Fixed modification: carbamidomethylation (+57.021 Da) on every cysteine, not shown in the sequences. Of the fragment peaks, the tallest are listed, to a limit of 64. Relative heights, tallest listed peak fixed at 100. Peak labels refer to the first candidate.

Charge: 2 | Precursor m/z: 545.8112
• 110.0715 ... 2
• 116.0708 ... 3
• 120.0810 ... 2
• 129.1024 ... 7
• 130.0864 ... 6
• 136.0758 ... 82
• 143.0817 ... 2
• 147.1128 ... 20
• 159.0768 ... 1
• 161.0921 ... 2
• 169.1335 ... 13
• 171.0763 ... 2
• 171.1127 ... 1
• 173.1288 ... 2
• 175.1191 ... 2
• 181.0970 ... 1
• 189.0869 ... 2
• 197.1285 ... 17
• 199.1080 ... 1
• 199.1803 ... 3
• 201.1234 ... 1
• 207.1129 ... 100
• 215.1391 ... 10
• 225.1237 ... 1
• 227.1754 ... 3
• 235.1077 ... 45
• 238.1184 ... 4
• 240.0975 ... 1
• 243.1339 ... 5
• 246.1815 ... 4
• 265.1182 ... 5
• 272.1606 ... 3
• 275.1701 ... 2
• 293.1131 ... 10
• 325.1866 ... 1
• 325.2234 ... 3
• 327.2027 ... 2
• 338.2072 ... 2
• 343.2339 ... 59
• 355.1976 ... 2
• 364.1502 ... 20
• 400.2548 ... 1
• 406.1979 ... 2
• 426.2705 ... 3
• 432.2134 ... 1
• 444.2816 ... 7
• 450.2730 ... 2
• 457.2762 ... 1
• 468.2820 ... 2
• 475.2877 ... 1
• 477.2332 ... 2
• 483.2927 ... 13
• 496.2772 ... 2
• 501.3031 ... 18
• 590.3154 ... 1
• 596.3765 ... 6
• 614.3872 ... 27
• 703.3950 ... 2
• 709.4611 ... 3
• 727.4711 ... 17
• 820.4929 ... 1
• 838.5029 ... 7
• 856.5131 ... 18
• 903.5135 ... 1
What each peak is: 207.1129 (a2+), 136.0758 (immonium Y), 343.2339 (y3+), 235.1077 (b2+), 614.3872 (y6+), 364.1502 (b3+), 147.1128 (y1+), 501.3031 (y5+), 856.5131 (y8+), 727.4711 (y7+), 197.1285 (int PV), 169.1335 (int PV-CO), 483.2927 (y5-H2O+), 293.1131 (int YE), 215.1391 (int EI-CO), 838.5029 (y8-H2O+), 129.1024 (y1-H2O+), 444.2816 (y4+), 596.3765 (y6-H2O+), 130.0864 (y1-NH3+), 265.1182 (int YE-CO), 243.1339 (int EI), 246.1815 (y2+), 709.4611 (y7-H2O+), 426.2705 (y4-H2O+), 325.2234 (y3-H2O+), 272.1606 (int LGT), 227.1754 (int IL), 199.1803 (int IL-CO), 355.1976 (int GTPV), 406.1979 (int YEI), 477.2332 (b4+), 181.0970 (int TP-H2O), 590.3154 (b5+), 225.1237 (int EI-H2O), 171.1127 (int LG), 159.0768 (int GT), 199.1080 (int TP)
Possible peptides:
1. AYEILGTPVK (prob. 99%)
Molecular formula: C51H83N11O15
Share of listed intensity explained: 92%
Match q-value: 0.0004
Precursor neutral mass: 1089.608 Da

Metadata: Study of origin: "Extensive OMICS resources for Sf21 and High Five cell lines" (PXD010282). Organisms in this study: Spodoptera frugiperda and Trichoplusia ni. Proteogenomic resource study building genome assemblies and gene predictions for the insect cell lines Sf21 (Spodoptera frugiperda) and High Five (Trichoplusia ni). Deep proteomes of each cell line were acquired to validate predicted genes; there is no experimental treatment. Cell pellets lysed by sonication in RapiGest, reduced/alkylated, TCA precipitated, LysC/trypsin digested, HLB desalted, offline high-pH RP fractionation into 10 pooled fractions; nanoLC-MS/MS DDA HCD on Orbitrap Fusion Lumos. Recorded for this sample: strain: Sf21; material: cells; extract: tryptic peptides, high pH reversed-phase prefractionated; method: MaxQuant Andromeda peak list, HCD FTMS. Digested with trypsin. Note that fragments of known charge are reported as if singly charged.